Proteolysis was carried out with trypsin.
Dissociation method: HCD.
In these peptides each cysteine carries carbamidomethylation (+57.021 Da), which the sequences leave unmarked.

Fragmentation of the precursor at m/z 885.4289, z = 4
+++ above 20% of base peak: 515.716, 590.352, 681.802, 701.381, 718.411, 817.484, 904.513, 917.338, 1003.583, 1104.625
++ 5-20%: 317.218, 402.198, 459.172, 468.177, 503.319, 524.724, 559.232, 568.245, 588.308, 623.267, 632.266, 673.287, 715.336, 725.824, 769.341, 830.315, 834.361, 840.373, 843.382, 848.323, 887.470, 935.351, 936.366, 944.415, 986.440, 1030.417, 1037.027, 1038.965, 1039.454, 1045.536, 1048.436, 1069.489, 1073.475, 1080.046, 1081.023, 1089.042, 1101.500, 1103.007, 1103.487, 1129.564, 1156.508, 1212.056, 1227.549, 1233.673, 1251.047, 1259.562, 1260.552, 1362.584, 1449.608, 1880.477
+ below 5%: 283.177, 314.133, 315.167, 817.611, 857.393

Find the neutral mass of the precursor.
3537.686 Da, calculated as (m/z − 1.00728) × 4.

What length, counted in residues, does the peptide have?
Number of residues: 35.

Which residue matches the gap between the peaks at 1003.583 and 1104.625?
The gap comes to 101.042. The residue that fits is threonine (T), residue mass 101.048.

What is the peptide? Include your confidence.
M[Oxidation]SHSSSGSASLSQVSPGKETDQTETVSVQSSVLGK
ID confidence: 99%
Could also be: none close

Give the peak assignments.
283.177 is int(PGK), 315.167 is int(SQV), 317.218 is y3, 402.198 is int(SQVS), 459.172 is b4, 468.177 is b10²⁺, 503.319 is y5, 515.716 is b11-H2O²⁺, 524.724 is b11²⁺, 559.232 is b12-H2O²⁺, 568.245 is b12²⁺, 590.352 is y6, 623.267 is b13-H2O²⁺, 632.266 is b13²⁺, 673.287 is b14-NH3²⁺, 681.802 is b14²⁺, 701.381 is y7-NH3, 718.411 is y7, 769.341 is b23³⁺, 817.484 is y8, 830.315 is b9-H2O, 848.323 is b9, 857.393 is b18-H2O²⁺, 887.470 is y9-NH3, 904.513 is y9, 917.338 is b10-H2O, 935.351 is b10, 1003.583 is y10, 1030.417 is b11-H2O, 1037.027 is y20-NH3²⁺, 1038.965 is b21²⁺, 1045.536 is y20²⁺, 1048.436 is b11, 1080.046 is y21-H2O²⁺, 1089.042 is y21²⁺, 1103.007 is b22²⁺, 1104.625 is y11, 1129.564 is y22-H2O²⁺, 1233.673 is y12, 1259.562 is b25-H2O²⁺, 1362.584 is b14, 1449.608 is b15